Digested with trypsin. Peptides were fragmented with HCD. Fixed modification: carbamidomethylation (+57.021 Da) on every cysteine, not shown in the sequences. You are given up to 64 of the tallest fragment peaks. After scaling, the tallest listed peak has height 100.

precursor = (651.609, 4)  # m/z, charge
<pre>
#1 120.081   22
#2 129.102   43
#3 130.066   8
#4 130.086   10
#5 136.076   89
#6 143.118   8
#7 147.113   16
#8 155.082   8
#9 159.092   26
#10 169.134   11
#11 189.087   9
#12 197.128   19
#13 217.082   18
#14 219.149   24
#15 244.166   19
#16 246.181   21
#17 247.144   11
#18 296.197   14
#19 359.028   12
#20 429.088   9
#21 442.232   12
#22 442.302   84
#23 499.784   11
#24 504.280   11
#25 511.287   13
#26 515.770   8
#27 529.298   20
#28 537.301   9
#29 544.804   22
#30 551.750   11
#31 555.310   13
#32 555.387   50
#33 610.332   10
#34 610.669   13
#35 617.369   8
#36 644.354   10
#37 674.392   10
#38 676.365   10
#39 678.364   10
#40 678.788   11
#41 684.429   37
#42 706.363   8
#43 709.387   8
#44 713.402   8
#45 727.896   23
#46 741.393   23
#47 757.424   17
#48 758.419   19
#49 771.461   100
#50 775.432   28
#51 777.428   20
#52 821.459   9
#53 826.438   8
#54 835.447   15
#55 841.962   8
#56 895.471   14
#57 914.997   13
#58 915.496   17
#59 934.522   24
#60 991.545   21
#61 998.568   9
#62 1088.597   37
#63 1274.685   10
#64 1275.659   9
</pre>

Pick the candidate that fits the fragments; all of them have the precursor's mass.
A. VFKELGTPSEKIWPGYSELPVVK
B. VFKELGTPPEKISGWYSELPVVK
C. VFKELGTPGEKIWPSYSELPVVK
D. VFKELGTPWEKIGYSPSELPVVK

Answer A: VFKELGTPSEKIWPGYSELPVVK. Match counts for b and y ions: 20 for A, 15 for B, 17 for C and 14 for D.

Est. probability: 99%
Fragment matches:
immonium F	120.081
y1-H2O+	129.102
y1-NH3+	130.086
immonium Y	136.076
y1+	147.113
int. PG	155.082
immonium W	159.092
int. PV-CO	169.134
int. SE-CO	189.087
int. PV	197.128
int. SE	217.082
a2+	219.149
y2+	246.181
b2+	247.144
int. PVV	296.197
int. PSEK	442.232
y4+	442.302
b4+	504.280
y10++	544.804
int. PSEKI	555.310
y5+	555.387
y16+++	610.332
y16+++ isotope	610.669
b5+	617.369
b6+	674.392
y6+	684.429
int. PSEKIW	741.393
b7-H2O+	757.424
b13++	758.419
y7+	771.461
b7+	775.432
b15-H2O++	826.438
b15++	835.447
y16++	914.997
y16++ isotope	915.496
y8+	934.522
y9+	991.545
y10+	1088.597
y11+	1274.685